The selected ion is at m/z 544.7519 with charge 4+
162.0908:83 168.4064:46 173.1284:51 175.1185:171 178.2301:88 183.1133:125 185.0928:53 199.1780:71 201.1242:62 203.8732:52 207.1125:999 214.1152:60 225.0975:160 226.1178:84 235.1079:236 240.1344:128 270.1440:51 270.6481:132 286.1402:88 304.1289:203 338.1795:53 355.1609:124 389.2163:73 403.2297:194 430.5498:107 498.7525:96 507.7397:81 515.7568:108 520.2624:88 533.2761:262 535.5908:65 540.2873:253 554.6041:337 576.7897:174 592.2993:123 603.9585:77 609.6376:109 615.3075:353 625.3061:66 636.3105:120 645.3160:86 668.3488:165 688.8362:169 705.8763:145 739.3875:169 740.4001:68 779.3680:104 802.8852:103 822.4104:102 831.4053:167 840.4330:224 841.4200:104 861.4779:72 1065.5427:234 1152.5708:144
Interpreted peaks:
m/z 175.12: y1
m/z 403.23: y3
m/z 540.29: y4
m/z 270.65: y4^2+
m/z 668.35: y5
m/z 739.39: y6
m/z 840.43: y7
m/z 1065.54: y9
m/z 533.28: y9^2+
m/z 1152.57: y10
m/z 576.79: y10^2+
m/z 645.32: y11^2+
m/z 430.55: y11^3+
m/z 688.84: y12^2+
m/z 802.89: y14^2+
m/z 535.59: y14^3+
m/z 831.41: y15^2+
m/z 554.60: y15^3+
m/z 592.30: y16^3+
m/z 235.11: b2
m/z 822.41: y7-H2O
m/z 636.31: y11-H2O^2+
m/z 304.13: b3-H3PO4
m/z 207.11: a2
m/z 520.26: parent-H3PO4^4+
m/z 173.13: int(LS-CO)
m/z 183.11: int(LS-H2O)
m/z 185.09: int(SP)
m/z 201.12: int(LS)
m/z 225.10: int(SH)
m/z 226.12: int(PQ)
m/z 286.14: int(LGD)
m/z 338.18: int(LSH)
Interpretation: SFS(+79.97)LGDLSHSPQTAQHVER
Confidence: good, 90%
Other candidates: S(+79.97)FSLGDLSHSPQTAQHVER - speculative, 5%
Localization is not certain.
Elemental formula: C89H139N28O34P | Calculated monoisotopic mass: 2174.9746 Da | Precursor mass error: +1.8 ppm | Protein match: Coiled-coil domain-containing protein 177 (Ccdc177, Q3UHB8) | Measured neutral mass: 2174.978 Da

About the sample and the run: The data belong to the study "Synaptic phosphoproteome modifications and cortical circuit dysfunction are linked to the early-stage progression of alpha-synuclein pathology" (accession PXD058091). The sample is from Mus musculus. Recorded for this sample: strain: C57; material: sensorimotor cortex homogenate; treatment: monomeric alpha-synuclein (control); time: 3 months post-injection; extract: phosphopeptide enrichment (PolyMAC). The peptides come from proteins digested with trypsin. Tandem mass spectra were obtained on Orbitrap Fusion Lumos by means of HCD fragmentation.